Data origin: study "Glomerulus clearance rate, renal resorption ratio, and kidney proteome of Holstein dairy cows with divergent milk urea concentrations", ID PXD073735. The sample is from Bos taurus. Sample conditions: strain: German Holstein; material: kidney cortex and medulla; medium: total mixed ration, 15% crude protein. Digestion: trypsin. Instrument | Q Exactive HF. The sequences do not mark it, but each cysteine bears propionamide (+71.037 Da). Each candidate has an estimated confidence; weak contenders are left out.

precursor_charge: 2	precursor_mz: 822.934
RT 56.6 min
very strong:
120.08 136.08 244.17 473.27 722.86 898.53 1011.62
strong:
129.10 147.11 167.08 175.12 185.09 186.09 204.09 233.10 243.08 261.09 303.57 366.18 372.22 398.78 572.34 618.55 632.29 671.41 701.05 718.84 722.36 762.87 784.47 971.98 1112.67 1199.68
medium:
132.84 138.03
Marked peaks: y1 +K (147.11) | y2 +P (244.17) | y4 +GA (372.22) | y5 +T (473.27) | y6 +V (572.34) | y7 +V (671.41) | y9 +NL (898.53) | y10 +L (1011.62) | y11 +T (1112.67) | b2 +EM (261.09) | y1-H2O (129.10) | b2-H2O (243.08) | a2 (233.10) | int AN (186.09)
Candidates: {"EMANSTLNLVVTGAPK": "very high"}
Chemical formula: C70H121N19O24S; Monoisotopic mass: 1643.8553 Da; Intensity explained: 50%; Bond coverage: 10 of 15; Protein match: Polyribonucleotide nucleotidyltransferase 1, mitochondrial (PNPT1, A0AAA9T7E7); Residues: 195-210; Species: Bos taurus